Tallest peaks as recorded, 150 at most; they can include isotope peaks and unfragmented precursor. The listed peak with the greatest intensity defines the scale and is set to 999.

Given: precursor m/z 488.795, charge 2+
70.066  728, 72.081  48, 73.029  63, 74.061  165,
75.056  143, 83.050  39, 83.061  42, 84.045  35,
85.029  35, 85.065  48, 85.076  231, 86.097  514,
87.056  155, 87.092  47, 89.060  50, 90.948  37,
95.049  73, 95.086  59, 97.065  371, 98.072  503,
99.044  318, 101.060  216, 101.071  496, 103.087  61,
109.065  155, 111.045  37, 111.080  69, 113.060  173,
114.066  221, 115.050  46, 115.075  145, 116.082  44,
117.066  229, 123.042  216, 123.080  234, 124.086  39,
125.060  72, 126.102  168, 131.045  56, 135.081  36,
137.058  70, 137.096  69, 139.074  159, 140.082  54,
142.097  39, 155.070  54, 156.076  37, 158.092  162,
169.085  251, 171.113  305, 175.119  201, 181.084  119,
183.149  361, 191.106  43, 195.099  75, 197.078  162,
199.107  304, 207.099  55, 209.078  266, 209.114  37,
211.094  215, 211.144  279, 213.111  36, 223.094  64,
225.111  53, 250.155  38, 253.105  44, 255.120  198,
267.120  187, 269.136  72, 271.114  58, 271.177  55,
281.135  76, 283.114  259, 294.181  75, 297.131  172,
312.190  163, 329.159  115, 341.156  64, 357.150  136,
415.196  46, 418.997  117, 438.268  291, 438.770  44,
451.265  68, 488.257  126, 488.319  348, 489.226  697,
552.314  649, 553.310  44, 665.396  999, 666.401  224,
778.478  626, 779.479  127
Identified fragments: [(70.066, "immonium P"), (74.061, "a1"), (86.097, "immonium L/I"), (158.092, "y1-NH3"), (171.113, "a2"), (175.119, "y1"), (199.107, "b2"), (271.177, "y2-NH3"), (294.181, "b3-H2O"), (312.190, "b3"), (438.268, "y7 2+"), (438.770, "y7 2+ iso1"), (451.265, "y3"), (552.314, "y4"), (665.396, "y5"), (666.401, "y5 iso1"), (778.478, "y6"), (779.479, "y6 iso1")]
Ranked matches:
* TPLLTYIR - 0.99
Modifications: none
Formula: C46H77N11O12
Monoisotopic mass: 975.5753 Da
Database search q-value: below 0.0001
Protein match: BRO1 domain-containing protein (CHLRE_01g004350v5, A0A2K3E4X9)
Protein positions: 23-30
Protein's organism: Chlamydomonas reinhardtii
Observed mass: 975.575 Da

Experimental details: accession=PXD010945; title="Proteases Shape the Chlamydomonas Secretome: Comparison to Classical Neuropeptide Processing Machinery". This one is from Chlamydomonas reinhardtii. Recorded for this sample: material: soluble secretome of mating gametes; extract: SDS-PAGE gel slice, tryptic digest. Digestion: trypsin. Instrument used: Orbitrap Fusion.